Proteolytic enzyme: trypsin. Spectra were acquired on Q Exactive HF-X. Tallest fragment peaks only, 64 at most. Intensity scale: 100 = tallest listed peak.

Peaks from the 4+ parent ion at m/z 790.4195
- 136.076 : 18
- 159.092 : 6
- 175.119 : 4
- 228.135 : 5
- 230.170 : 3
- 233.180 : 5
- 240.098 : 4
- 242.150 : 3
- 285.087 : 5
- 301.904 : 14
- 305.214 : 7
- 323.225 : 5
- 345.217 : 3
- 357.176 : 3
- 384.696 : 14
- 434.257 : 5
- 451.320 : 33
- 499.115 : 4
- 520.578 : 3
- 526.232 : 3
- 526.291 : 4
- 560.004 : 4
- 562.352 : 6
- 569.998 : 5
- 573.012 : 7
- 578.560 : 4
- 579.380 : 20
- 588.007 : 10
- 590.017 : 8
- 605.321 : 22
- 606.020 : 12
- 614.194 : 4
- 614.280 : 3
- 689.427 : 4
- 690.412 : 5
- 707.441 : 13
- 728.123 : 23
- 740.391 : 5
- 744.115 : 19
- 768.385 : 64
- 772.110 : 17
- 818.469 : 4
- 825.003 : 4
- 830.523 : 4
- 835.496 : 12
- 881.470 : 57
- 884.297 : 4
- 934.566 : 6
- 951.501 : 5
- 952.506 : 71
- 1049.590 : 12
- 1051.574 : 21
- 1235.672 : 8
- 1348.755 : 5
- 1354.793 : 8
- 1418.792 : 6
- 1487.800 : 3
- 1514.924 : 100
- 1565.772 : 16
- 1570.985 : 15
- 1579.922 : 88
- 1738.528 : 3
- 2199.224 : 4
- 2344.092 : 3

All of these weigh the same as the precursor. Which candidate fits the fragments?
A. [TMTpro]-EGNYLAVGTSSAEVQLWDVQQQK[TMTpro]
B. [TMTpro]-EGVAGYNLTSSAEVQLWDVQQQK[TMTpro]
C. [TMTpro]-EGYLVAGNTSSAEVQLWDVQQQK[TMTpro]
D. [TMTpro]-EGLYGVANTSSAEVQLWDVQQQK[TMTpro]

Candidate A: [TMTpro]-EGNYLAVGTSSAEVQLWDVQQQK[TMTpro].

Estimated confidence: confident, 99%
Interpreted peaks:
Imm-Y	136.076
Imm-W	159.092
int VQ	228.135
int QL	242.150
whole tag	305.214
int EVQ	357.176
b(1)	434.257
y(1)	451.320
y(2)-NH3	562.352
y(2)	579.380
b(3)	605.321
y(3)-H2O	689.427
y(3)-NH3	690.412
y(3)	707.441
a(4)	740.391
b(4)	768.385
y(4)-NH3	818.469
y(4)	835.496
b(5)	881.470
y(5)	934.566
b(6)	952.506
y(6)	1049.590
b(7)	1051.574
y(7)	1235.672
y(8)	1348.755
b(13)-H2O	1565.772